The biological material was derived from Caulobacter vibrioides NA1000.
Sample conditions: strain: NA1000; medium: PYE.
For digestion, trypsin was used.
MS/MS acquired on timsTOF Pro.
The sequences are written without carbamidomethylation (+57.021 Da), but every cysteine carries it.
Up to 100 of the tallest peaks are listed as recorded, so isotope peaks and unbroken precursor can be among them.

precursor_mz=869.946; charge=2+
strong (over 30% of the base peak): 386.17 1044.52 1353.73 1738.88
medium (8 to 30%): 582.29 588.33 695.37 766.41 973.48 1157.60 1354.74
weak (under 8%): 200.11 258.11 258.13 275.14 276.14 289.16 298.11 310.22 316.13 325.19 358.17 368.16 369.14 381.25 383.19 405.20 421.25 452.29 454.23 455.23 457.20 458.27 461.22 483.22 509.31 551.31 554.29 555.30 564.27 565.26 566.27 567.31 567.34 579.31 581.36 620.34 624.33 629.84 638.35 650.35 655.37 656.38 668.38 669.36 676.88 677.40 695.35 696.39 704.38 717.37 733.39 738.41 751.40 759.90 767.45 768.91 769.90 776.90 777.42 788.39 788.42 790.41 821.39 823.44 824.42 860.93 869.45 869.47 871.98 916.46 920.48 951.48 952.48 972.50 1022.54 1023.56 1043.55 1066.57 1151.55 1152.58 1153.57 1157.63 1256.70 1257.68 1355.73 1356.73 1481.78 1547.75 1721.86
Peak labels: 289.16 -> y2 +NR | 588.33 -> y4 +WL | 717.37 -> y5 +Q(deam) | 788.39 -> y6 +A | 916.46 -> y7 +Q | 973.48 -> y8 +G | 1044.52 -> y9 +A | 1157.60 -> y10 +L | 579.31 -> y10^2+ | 1353.73 -> y12 +PV | 1481.78 -> y13 +Q | 776.90 -> y14^2+ +A | 258.11 -> b3 +ADA | 386.17 -> b4 +Q | 483.22 -> b5 +P | 582.29 -> b6 +V | 695.37 -> b7 +L | 766.41 -> b8 +A | 823.44 -> b9 +G | 951.48 -> b10 +Q | 1022.54 -> b11 +A | 1151.55 -> b12 +Q(deam) | 368.16 -> b4-18 | 369.14 -> b4-17 | 564.27 -> b6-18 | 565.26 -> b6-17 | 1547.75 -> b15-17 | 358.17 -> a4 | 554.29 -> a6 | 738.41 -> a8 | 860.93 -> prec-18^2+ | 1738.88 -> prec | 325.19 -> int(QPV) | 952.48 -> b10 M+1 | 1354.74 -> y12 M+1
Best hit: ADAQPVLAGQAQ(deam)WLNR [0.99]
Modifications: deamidation on Q12 | Formula: C76H119N23O24 | Calculated monoisotopic mass: 1737.8798 Da | Share of listed intensity explained: 73% | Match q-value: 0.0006 | Protein match: Peptidoglycan-associated lipoprotein (pal, A0A0H3CC28) | Residues: 92-107 | Species: Caulobacter vibrioides | Precursor neutral mass: 1737.877 Da | Residues whose order the peaks leave open: A1-D2, W13-L14, N15-R16